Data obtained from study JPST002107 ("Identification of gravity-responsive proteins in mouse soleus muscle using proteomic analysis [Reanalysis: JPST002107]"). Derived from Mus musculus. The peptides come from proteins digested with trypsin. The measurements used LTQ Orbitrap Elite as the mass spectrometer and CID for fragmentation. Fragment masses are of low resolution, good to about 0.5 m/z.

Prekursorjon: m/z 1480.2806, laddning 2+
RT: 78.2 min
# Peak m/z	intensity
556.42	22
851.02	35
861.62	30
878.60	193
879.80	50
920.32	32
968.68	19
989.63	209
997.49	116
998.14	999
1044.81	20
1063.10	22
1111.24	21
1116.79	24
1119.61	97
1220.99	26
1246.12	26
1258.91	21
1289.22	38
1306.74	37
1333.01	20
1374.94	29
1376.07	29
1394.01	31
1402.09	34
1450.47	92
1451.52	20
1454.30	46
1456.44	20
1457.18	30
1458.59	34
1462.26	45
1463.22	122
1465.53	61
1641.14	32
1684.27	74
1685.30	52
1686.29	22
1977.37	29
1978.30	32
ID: SLFSSAENEPPVPLVGN[Deamidated]WRPPQPVKGR
Probability: 0.45
Alternative assignments: SLFSSAEN[Deamidated]EPPVPLVGNWRPPQPVKGR - 0.15; SLFSSAENEPPVPLVGNWRPPQ[Deamidated]PVKGR - 0.10; SLFSSAENEPPVPLVGNWRPPQPVKGR via the M+1 peak - 0.05
Assignments (best match): y5 (556.42), y8 +PPQ (878.60), y18^2+ (998.14), y20^2+ +NE (1119.61), y24^2+ (1306.74), y8-17 (861.62), b14-18 (1450.47), y8 M+1 (879.80), b14-18 M+1 (1451.52)